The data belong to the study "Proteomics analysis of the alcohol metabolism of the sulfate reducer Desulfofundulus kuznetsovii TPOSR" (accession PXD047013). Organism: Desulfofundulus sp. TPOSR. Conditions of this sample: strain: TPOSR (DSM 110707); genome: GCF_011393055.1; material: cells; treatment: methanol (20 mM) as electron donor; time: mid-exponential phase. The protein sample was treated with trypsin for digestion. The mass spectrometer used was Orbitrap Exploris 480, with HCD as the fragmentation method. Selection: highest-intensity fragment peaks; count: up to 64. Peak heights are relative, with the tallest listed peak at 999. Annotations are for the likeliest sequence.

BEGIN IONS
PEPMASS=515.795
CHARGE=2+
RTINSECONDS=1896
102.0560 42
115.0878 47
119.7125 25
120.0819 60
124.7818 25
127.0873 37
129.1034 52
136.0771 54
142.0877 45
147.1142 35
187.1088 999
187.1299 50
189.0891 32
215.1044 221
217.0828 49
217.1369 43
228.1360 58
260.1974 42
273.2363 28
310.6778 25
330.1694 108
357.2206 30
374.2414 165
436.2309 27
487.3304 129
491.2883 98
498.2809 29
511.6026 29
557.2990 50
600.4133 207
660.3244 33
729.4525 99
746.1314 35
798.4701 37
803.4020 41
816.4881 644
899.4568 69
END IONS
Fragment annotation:
ion	m/z
y1	147.1142
y2	260.1974
y3	374.2414
y4	487.3304
y5	600.4133
y6	729.4525
y7	816.4881
b2	215.1044
y1-H2O	129.1034
y3-NH3	357.2206
y7-H2O	798.4701
a2	187.1088
int. SE-CO	189.0891
int. SE	217.0828
int. IN	228.1360
int. SEL	330.1694
E immonium	102.0560
Best candidate: DVSELINLK [almost certain]
Formula: C45H79N11O16
Monoisotopic mass: 1029.5706 Da